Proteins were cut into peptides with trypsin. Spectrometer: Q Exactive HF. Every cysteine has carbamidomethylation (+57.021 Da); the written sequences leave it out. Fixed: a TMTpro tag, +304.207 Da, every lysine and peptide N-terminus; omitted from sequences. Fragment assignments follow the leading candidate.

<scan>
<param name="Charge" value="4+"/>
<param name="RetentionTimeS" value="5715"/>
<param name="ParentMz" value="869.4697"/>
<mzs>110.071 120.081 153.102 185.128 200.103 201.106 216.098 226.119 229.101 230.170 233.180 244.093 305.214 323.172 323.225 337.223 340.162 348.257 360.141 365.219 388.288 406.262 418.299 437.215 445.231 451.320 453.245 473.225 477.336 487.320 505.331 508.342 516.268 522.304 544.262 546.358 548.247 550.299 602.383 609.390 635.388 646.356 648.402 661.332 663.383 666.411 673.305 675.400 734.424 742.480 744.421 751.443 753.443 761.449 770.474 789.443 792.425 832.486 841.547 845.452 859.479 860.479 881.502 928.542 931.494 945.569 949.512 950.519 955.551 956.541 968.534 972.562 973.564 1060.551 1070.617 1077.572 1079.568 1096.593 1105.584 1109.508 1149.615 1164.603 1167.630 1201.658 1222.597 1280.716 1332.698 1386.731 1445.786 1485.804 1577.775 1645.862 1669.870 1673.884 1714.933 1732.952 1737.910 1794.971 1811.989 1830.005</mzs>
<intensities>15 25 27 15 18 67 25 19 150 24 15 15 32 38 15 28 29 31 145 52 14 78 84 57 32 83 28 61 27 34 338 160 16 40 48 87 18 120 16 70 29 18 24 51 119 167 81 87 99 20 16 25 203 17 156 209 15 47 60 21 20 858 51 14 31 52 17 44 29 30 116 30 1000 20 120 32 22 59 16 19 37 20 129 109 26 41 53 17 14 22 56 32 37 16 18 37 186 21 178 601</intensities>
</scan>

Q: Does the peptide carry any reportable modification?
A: No, none to report.

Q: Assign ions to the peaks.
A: 451.320 = y1 +K; 508.342 = y2 +G; 609.390 = y3 +T; 666.411 = y4 +G; 753.443 = y5 +S; 881.502 = y6 +Q; 968.534 = y7 +S; 1096.593 = y8 +Q; 1167.630 = y9 +A; 1280.716 = y10 +I; 1732.952 = y14; 1830.005 = y15 +P; 418.299 = b1 +I; 546.358 = b2 +Q; 675.400 = b3 +E; 789.443 = b4 +N; 860.479 = b5 +A; 973.564 = b6 +L; 1070.617 = b7 +P; 1201.658 = b8 +M; 1332.698 = b9 +M; 1445.786 = b10 +L; 1645.862 = b12 +AE; 648.402 = y4-H2O; 950.519 = y7-H2O; 1079.568 = y8-NH3; 1149.615 = y9-H2O; 1714.933 = y14-H2O; 1811.989 = y15-H2O; 955.551 = b6-H2O; 956.541 = b6-NH3; 761.449 = a4; 832.486 = a5; 945.569 = a6; 185.128 = internal AL; 200.103 = internal AQ; 201.106 = internal PM-CO; 216.098 = internal QS; 226.119 = internal PQ; 229.101 = internal PM; 244.093 = internal EN; 323.172 = internal PPQ; 340.162 = internal PQN; 360.141 = internal PMM; 437.215 = internal PPQN; 453.245 = internal PQNL; 473.225 = internal LPMM; 544.262 = internal PMMLA; 550.299 = internal PPQNL; 663.383 = internal PPQNLI; 673.305 = internal PMMLAE; 305.214 = tag ion

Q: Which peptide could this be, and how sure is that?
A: IQENALPMMLAEPPQNLIAQSQSGTGK
Confidence in the match: 0.99